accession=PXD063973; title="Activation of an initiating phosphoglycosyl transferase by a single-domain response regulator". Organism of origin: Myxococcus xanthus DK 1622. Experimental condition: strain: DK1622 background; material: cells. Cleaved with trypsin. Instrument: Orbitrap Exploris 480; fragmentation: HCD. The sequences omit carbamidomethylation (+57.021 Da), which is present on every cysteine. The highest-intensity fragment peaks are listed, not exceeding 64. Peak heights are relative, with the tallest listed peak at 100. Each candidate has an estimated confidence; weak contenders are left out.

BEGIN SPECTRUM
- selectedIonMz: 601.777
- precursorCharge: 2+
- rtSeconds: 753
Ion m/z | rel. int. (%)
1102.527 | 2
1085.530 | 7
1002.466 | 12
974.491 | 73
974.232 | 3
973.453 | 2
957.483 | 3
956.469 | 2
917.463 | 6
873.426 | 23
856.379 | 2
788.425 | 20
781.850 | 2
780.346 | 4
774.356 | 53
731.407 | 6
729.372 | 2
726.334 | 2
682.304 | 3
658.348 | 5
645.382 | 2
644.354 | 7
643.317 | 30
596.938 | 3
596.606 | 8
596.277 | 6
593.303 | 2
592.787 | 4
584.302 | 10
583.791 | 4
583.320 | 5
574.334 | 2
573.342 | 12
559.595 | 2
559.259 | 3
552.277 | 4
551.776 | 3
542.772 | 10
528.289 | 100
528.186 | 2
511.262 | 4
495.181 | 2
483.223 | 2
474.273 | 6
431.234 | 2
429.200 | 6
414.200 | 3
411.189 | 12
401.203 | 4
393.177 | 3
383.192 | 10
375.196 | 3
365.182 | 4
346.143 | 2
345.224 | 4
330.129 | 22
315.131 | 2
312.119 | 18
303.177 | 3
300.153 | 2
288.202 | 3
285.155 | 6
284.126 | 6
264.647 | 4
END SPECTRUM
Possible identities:
1. EAEVMDPQQR, very high
Elemental formula: C48H79N15O19S
Theoretical neutral mass: 1201.5397 Da
Measured neutral mass: 1201.539 Da
Order not fixed by the main ion series: E1-A2, Q9-R10
Peak assignments: 303.177 (y2), 431.234 (y3), 528.289 (y4), 643.317 (y5), 774.356 (y6), 873.426 (y7), 1002.466 (y8), 330.129 (b3), 429.200 (b4), 511.262 (y4-NH3), 312.119 (b3-H2O), 411.189 (b4-H2O), 401.203 (a4), 300.153 (int(AEV)), 346.143 (int(VMD))
Probable co-eluting peptide: VQGEGSAVEVAR (2+, m/z 601.31): 285.155 (b3), 345.224 (y3), 414.200 (b4), 731.407 (y7), 788.425 (y8), 917.463 (y9), 956.469 (b10), 974.491 (y10)